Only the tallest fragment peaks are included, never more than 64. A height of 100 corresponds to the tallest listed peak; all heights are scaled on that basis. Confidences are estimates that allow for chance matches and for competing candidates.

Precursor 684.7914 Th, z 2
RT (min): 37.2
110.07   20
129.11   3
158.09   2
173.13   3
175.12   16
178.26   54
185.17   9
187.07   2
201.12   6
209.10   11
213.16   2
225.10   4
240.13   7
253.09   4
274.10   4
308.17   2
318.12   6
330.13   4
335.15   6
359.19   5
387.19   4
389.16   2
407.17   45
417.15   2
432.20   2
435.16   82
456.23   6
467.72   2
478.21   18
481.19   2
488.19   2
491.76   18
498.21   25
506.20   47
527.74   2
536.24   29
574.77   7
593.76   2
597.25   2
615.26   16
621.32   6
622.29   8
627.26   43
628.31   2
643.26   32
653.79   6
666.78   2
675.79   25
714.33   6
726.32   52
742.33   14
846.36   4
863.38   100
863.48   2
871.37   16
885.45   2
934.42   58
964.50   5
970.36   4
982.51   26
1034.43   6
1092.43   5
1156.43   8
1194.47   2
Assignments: 175.12 -> y1 +R; 335.15 -> y2 +C[+57.0215]; 498.21 -> y3 +Y; 627.26 -> y4 +E; 726.32 -> y5 +V; 863.38 -> y6 +H; 432.20 -> y6(2+); 934.42 -> y7 +A; 467.72 -> y7(2+); 536.24 -> y8(2+) +H; 593.76 -> y9(2+) +D; 435.16 -> b4; 506.20 -> b5 +A; 643.26 -> b6 +H; 742.33 -> b7 +V; 871.37 -> b8 +E; 1034.43 -> b9 +Y; 1194.47 -> b10 +C[+57.0215]; 158.09 -> y1-NH3; 318.12 -> y2-NH3; 481.19 -> y3-NH3; 846.36 -> y6-NH3; 417.15 -> b4-H2O; 488.19 -> b5-H2O; 407.17 -> a4; 478.21 -> a5; 615.26 -> a6; 714.33 -> a7; 675.79 -> p-H2O(2+); 187.07 -> internal AD; 209.10 -> internal HA; 225.10 -> internal DH-CO; 253.09 -> internal DH; 308.17 -> internal AHV; 110.07 -> immonium H
Matches: {"[-17.0265]-QADHAHVEYC[+57.0215]R": "very strong"}
Explained intensity: 77%; Backbone bonds with an ion: 9 of 10; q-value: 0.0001; Measured neutral mass: 1367.568 Da

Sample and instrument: The biological material was derived from Rhizobium etli CFN 42. Recorded for this sample: strain: CFN42; material: free-living cells; setting: free-living culture; time: 6 h growth; medium: minimal medium with ammonium chloride and succinate. Protease for the digest: trypsin. For these measurements the instrument was LTQ and fragmentation was done by HCD.